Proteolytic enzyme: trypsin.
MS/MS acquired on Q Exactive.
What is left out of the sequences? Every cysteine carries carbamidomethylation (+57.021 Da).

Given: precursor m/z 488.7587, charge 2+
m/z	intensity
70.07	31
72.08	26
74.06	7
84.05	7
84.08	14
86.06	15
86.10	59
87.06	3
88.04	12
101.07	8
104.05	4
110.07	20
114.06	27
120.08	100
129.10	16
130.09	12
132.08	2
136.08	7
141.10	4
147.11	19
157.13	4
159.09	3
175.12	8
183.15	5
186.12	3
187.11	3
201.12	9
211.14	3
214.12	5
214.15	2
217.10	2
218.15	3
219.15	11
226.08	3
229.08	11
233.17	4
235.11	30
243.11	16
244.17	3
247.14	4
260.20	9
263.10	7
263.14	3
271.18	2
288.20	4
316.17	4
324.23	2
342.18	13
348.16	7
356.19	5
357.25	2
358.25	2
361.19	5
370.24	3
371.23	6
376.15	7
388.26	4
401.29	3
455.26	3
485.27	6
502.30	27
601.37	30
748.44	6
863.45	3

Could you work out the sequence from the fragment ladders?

The 2+ precursor at m/z 488.7587 corresponds to a neutral mass of 975.503 Da.

Start at 19.018 (water plus a proton) and follow the y series from the C-terminus:
y1 147.11: +128.09 = K
y2 260.20: +113.09 = L/I
y3 388.26: +128.06 = Q
y4 502.30: +114.04 = N
y5 601.37: +99.07 = V
y6 748.44: +147.07 = F
y7 863.45: +115.01 = D
Whole peptide (MH+) minus the last y ion: 113.06 = A with the terminal +42.01

We read the b series from the N-terminus, starting from a proton (1.007):
b1 114.06: +113.05 = A with the terminal +42.01
b2 229.08: +115.02 = D
b3 376.15: +147.07 = F

It matches [+42.0106]-ADFVNQIK, which is 975.503 Da by calculation. The mass differences alone cannot distinguish L from I.

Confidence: 99%
Interpreted peaks:
y1 147.11
y2 260.20
y3 388.26
y4 502.30
y5 601.37
y6 748.44
y7 863.45
b1 114.06
b2 229.08
b3 376.15
y1-18 129.10
y1-17 130.09
y3-18 370.24
y3-17 371.23
y4-17 485.27
a1 86.06
a3 348.16
internal VN-28 186.12
internal VN 214.12
internal FV-28 219.15
internal DF-28 235.11
internal NQ 243.11
internal FV 247.14
internal DF 263.10
internal VNQ 342.18
internal NQI 356.19
internal FVN 361.19
internal VNQI 455.26
Imm-V 72.08
Imm-Q-17 84.05
Imm-K-17 84.08
Imm-L/I 86.10
Imm-N 87.06
Imm-D 88.04
Imm-Q 101.07
Imm-F 120.08